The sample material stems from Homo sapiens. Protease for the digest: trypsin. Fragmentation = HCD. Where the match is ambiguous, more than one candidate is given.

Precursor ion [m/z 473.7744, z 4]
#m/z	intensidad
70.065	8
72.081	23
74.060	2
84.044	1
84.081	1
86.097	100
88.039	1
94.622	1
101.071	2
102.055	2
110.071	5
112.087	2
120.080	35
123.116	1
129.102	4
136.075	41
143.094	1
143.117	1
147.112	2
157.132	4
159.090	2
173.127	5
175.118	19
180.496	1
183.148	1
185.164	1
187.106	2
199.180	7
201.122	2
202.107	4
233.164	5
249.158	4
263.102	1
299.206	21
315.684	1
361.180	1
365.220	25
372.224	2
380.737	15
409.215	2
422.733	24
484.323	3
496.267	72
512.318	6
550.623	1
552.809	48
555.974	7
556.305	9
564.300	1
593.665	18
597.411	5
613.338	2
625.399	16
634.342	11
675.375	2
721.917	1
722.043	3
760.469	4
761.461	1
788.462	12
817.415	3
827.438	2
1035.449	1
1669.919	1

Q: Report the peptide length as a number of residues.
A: Residues: 15.

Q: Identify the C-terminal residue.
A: Residue: arginine (R).

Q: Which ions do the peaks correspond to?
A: [(72.081, "imm V"), (84.044, "imm E-18"), (86.097, "imm L/I"), (88.039, "imm D"), (102.055, "imm E"), (112.087, "imm R-17"), (120.080, "imm F"), (136.075, "imm Y"), (175.118, "y1"), (199.180, "a2"), (263.102, "int FD"), (315.684, "y5^2"), (361.180, "y3"), (365.220, "y6^2"), (422.733, "y7^2"), (484.323, "a4"), (496.267, "y8^2"), (512.318, "b4"), (552.809, "y9^2"), (555.974, "y13^3"), (556.305, "y13^3 13C"), (593.665, "y14^3"), (613.338, "y5-17"), (625.399, "b5"), (634.342, "y10^2"), (760.469, "a6"), (788.462, "b6"), (827.438, "y7-17")]

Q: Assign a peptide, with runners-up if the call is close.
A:
* LLRELYLFDVLRADR (99%)

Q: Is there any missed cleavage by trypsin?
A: Yes, 2; the enzyme did not cut after R3 and R12.

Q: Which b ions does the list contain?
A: b4, b5 and b6.

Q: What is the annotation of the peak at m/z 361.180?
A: The peak at m/z 361.180 comes from y3, that is, the last 3 residues (ADR), charge 1+.

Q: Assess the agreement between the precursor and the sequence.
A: theoretical_mz=473.7743; error=+0.3 ppm.